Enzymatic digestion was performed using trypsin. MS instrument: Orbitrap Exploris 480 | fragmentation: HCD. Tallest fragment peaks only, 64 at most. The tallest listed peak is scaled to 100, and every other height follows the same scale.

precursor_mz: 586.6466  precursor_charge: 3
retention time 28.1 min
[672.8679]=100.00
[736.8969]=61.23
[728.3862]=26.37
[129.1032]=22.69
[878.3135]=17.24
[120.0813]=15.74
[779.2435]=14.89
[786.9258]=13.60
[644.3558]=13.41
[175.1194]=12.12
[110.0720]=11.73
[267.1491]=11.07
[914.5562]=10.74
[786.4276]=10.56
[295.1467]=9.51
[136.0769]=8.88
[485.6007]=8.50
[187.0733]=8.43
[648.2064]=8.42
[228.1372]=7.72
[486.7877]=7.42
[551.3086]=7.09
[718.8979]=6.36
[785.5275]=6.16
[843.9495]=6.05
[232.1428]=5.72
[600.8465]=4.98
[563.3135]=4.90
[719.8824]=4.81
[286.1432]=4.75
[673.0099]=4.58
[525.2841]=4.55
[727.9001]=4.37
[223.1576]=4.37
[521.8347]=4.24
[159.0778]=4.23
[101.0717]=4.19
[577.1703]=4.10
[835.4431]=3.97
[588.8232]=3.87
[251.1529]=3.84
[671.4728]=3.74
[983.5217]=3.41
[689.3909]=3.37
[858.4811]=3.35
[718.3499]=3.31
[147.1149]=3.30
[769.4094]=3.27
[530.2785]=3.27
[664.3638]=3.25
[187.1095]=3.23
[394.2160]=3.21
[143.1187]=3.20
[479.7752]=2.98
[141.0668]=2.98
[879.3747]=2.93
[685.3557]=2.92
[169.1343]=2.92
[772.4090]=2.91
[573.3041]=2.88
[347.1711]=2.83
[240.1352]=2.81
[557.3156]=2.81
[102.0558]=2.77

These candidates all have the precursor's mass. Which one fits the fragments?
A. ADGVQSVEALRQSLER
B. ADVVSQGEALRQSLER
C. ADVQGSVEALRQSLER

Option C.

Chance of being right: 99%
Assigned peaks: imm. Q (101.0717); imm. E (102.0558); a2 (159.0778); y1 (175.1194); b2 (187.0733); SV internal (187.1095); VQ internal (228.1372); b3 (286.1432); y8++ (486.7877); y9++ (551.3086); y10++ (600.8465); y11++ (644.3558); y12-NH3++ (664.3638); y12++ (672.8679); b14-H2O++ (718.8979); y13-H2O++ (727.9001); y13-NH3++ (728.3862); y13++ (736.8969); y14++ (786.4276); y14++ 13C (786.9258); y15-NH3++ (835.4431); y15++ (843.9495)